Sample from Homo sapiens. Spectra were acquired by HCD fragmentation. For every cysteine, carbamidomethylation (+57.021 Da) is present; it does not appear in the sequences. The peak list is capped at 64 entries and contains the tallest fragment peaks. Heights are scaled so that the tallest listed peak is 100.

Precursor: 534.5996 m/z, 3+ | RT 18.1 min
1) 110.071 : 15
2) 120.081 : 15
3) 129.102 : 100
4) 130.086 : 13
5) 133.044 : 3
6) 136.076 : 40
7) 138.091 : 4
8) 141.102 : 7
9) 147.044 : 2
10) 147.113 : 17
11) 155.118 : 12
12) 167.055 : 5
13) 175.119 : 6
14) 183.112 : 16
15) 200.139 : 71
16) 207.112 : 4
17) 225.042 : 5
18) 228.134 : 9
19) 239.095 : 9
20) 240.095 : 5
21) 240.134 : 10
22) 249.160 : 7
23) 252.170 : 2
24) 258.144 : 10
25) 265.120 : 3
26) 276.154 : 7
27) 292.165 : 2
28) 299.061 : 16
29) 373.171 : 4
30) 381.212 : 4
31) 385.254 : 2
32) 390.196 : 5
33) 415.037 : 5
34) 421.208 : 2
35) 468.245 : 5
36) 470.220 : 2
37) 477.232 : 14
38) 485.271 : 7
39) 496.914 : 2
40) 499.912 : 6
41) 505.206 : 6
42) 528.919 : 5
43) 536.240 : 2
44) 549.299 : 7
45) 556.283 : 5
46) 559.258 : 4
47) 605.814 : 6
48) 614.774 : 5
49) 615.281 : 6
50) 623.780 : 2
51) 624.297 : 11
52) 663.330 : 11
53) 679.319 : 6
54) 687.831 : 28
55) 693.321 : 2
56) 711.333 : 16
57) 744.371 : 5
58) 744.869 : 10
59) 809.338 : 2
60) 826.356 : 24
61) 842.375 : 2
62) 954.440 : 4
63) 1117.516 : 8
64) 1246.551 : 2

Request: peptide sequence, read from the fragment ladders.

Precursor neutral mass is 1600.777 Da (m/z 534.5996, charge state 3+).

y series, reading in from the C-terminus, initial value water plus a proton (19.018):
y1 147.113: +128.095 = K
y2 276.154: +129.041 = E
y3 390.196: +114.042 = N
y4 477.232: +87.036 = S
y5 624.297: +147.065 = F
y6 711.333: +87.036 = S
y7 826.356: +115.023 = D
y8 954.440: +128.084 = K
y9 1117.516: +163.076 = Y
y10 1246.551: +129.035 = E
Delta (MH+ - last y): 355.23 = a gap, not read here

b series (read from the N-terminus; start 1.007, a proton):
b2 228.134: +227.127 = a gap consistent with A + R, or L/I + N, or Q + V
b4 485.271: +257.137 = a gap consistent with E + K, or R + T

Across the two ladders, b 228.134 to the complement of y 1246.551: 128.11 = K

Combined: (227.127 Da)KEYKDSFSNEK. These steps give only the mass of each gap.

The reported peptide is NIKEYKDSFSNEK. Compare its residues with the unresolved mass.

Gap 227.127 -> NI (227.127)
Whole peptide: calculated 1600.773 Da, measured 1600.777.

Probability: 99%
What each peak is:
- 120.081: F immonium
- 129.102: y1-H2O+
- 130.086: y1-NH3+
- 136.076: Y immonium
- 147.113: y1+
- 200.139: a2+
- 228.134: b2+
- 258.144: y2-H2O+
- 276.154: y2+
- 292.165: internal YK
- 373.171: y3-NH3+
- 390.196: y3+
- 421.208: internal KEY
- 468.245: b4-NH3+
- 477.232: y4+
- 485.271: b4+
- 528.919: prec-NH3+++
- 549.299: internal KEYK
- 559.258: y9++
- 614.774: y10-H2O++
- 615.281: y10-H2O++ isotope
- 623.780: y10++
- 624.297: y5+
- 679.319: y11-NH3++
- 687.831: y11++
- 693.321: y6-H2O+
- 711.333: y6+
- 744.371: y12++
- 809.338: y7-NH3+
- 826.356: y7+
- 954.440: y8+
- 1117.516: y9+
- 1246.551: y10+